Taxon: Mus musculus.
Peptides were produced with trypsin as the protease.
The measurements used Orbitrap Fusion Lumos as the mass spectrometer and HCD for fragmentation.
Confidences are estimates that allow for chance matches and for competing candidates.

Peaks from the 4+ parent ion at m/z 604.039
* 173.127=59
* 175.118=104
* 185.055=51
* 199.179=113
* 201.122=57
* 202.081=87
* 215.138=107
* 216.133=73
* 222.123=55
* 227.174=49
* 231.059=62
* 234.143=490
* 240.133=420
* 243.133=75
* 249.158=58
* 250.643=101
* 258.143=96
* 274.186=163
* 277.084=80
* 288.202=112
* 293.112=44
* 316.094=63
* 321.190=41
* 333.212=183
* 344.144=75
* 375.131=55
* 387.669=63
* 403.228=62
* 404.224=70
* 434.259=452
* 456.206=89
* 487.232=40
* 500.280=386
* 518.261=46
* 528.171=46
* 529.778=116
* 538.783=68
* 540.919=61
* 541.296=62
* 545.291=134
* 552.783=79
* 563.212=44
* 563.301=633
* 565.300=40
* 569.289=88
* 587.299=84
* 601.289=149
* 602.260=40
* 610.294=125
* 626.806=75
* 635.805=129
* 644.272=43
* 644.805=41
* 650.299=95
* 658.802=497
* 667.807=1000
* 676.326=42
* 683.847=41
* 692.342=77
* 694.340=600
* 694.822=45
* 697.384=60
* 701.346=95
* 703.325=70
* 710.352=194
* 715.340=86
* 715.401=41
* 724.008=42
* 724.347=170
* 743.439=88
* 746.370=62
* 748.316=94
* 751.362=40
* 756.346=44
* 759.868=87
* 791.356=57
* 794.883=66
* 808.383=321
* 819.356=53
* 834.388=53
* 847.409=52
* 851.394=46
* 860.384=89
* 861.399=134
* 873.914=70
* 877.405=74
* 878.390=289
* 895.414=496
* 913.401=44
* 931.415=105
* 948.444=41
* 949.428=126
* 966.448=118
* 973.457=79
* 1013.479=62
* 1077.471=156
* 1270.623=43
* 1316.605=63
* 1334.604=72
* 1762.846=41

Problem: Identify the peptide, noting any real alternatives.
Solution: EKSELKM[Oxidation]EIDDLASNMETVSK
Certainty: 0.99
Runners-up: none close

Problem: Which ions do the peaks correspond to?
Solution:
173.127 int. TV-CO
201.122 int. TV
202.081 int. SN
215.138 int. EL-CO
216.133 y2-H2O
231.059 int. DD
234.143 y2
240.133 b2-H2O
243.133 int. EL
258.143 b2
277.084 int. M[Oxidation]E
333.212 y3
344.144 int. IDD
375.131 int. NME
434.259 y4
456.206 b4-H2O
487.232 b8-H2O²⁺
518.261 int. ELKM[Oxidation]
545.291 y5-H2O
552.783 b9²⁺
563.301 y5
569.289 b5-H2O
587.299 b5
601.289 b10-H2O²⁺
610.294 b10²⁺
658.802 b11-H2O²⁺
667.807 b11²⁺
676.326 y6-H2O
694.340 y6
697.384 b6-H2O
703.325 y13-NH3²⁺
715.340 b12-H2O²⁺
715.401 b6
724.347 b12²⁺
751.362 b13-NH3²⁺
756.346 b20³⁺
759.868 b13²⁺
791.356 y7-NH3
808.383 y7
851.394 b15-H2O²⁺
877.405 y8-H2O
878.390 y8-NH3
895.414 y8
948.444 y9-H2O
949.428 y9-NH3
966.448 y9
973.457 b8-H2O
1316.605 b11-H2O
1334.604 b11
1762.846 y16-CH4SO